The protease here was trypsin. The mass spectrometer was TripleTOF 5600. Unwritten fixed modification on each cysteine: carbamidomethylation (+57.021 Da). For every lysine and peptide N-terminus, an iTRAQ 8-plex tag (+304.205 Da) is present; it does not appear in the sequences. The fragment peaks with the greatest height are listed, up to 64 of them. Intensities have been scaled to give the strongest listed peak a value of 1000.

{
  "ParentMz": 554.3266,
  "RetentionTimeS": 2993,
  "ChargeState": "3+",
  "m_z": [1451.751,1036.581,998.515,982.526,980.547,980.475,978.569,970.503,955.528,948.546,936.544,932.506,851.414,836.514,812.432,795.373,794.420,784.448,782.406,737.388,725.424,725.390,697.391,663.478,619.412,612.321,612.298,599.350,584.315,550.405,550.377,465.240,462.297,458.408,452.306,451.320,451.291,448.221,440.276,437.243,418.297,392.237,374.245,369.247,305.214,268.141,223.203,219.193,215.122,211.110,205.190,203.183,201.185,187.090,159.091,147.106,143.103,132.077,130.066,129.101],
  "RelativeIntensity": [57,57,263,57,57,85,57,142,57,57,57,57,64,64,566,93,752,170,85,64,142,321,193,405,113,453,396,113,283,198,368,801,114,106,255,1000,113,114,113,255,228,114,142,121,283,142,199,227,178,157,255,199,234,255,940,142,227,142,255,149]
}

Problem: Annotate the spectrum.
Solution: immonium W = 159.091; intact tag = 305.214; a(1) = 437.243; y(1) = 451.320; b(1) = 465.240; y(2) = 550.377; a(2) = 584.315; b(2) = 612.321; y(3) = 663.478; a(3) = 697.391; b(3) = 725.390; b(4)-H2O = 794.420; b(4) = 812.432; b(5) = 998.515

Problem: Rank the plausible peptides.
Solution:
1) CFLSWLVK [firm]

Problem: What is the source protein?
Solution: Upf1 domain-containing protein (UPF1, A0ABI8AFG5), residues 238 to 245.

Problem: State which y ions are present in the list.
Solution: y1, y2 and y3.